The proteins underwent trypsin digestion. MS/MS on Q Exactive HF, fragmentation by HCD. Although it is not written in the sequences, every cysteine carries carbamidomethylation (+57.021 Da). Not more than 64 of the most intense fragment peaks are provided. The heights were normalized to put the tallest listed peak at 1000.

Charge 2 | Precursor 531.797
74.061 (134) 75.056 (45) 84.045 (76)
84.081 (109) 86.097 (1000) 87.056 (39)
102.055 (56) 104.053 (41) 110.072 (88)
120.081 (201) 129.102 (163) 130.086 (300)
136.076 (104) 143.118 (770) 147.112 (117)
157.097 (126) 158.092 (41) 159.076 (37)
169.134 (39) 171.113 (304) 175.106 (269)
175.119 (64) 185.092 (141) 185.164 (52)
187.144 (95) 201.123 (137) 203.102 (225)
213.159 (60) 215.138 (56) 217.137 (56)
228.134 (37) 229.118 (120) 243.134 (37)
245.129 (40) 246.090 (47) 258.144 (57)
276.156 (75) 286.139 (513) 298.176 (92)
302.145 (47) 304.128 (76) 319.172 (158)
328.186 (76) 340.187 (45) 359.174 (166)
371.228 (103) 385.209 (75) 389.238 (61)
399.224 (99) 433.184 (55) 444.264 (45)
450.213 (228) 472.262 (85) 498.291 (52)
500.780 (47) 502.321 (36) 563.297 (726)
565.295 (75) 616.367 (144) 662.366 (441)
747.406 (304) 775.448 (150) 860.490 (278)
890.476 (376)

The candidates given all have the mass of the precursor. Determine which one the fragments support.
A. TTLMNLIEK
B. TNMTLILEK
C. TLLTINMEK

A
b and y ions matched in the spectrum: 8 for A, 4 for B and 3 for C.

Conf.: very high
Marked peaks: imm. L/I at 86.097 | y6 at 747.406 | y1-NH3 at 130.086 | y7 at 860.490 | a2 at 175.106 | b2 at 203.102 | internal-LMN at 359.174 | y1-H2O at 129.102 | y5 at 616.367 | b2-H2O at 185.092 | a1 at 74.061 | y1 at 147.112 | imm. K-NH3 at 84.081 | y3-H2O at 371.228 | b3-H2O at 298.176 | y8-H2O++ at 472.262 | imm. E-H2O at 84.045 | y2 at 276.156 | y3 at 389.238 | y2-H2O at 258.144 | imm. E at 102.055 | imm. M at 104.053 | imm. N at 87.056 | y4 at 502.321
Probably co-isolated: GIDLVIMGSR, 2+, precursor 530.80. Ions: b2 at 171.113 | y1 at 175.119 | b3 at 286.139 | y3 at 319.172 | b4 at 399.224 | y4 at 450.213 | b5 at 498.291 | y5 at 563.297 | y6 at 662.366 | y7 at 775.448 | y8 at 890.476